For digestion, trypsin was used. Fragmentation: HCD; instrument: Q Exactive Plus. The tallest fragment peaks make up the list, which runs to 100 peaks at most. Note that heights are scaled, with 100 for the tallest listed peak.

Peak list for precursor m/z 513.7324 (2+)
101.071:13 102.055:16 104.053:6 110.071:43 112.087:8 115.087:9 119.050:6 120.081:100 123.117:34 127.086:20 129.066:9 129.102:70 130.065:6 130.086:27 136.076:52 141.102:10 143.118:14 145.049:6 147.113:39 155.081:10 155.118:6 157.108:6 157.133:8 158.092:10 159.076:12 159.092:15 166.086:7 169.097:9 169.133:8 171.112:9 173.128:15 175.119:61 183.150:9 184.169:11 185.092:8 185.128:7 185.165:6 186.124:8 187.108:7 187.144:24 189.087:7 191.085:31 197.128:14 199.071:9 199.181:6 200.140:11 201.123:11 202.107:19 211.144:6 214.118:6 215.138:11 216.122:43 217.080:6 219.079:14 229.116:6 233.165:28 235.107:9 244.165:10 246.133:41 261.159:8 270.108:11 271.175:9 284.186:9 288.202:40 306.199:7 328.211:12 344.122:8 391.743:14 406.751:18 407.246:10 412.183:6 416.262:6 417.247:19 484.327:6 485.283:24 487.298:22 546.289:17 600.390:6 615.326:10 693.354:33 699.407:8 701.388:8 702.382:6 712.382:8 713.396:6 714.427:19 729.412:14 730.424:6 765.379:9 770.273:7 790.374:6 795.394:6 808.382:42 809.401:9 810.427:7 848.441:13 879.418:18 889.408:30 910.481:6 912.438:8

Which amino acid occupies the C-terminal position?
Arginine, R.

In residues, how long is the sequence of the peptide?
It has 8 residues.

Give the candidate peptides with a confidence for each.
M(ox)ADFEELR
Estimated confidence: 99%

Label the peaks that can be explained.
102.055 [Imm-E]; 104.053 [Imm-M]; 112.087 [Imm-R-NH3]; 120.081 [Imm-F]; 155.081 [b2-CH4SO]; 157.108 [y1-H2O]; 158.092 [y1-NH3]; 175.119 [y1]; 191.085 [a2]; 219.079 [b2]; 270.108 [b3-CH4SO]; 271.175 [y2-NH3]; 288.202 [y2]; 417.247 [y3]; 546.289 [y4]; 693.354 [y5]; 790.374 [y6-H2O]; 808.382 [y6]; 879.418 [y7]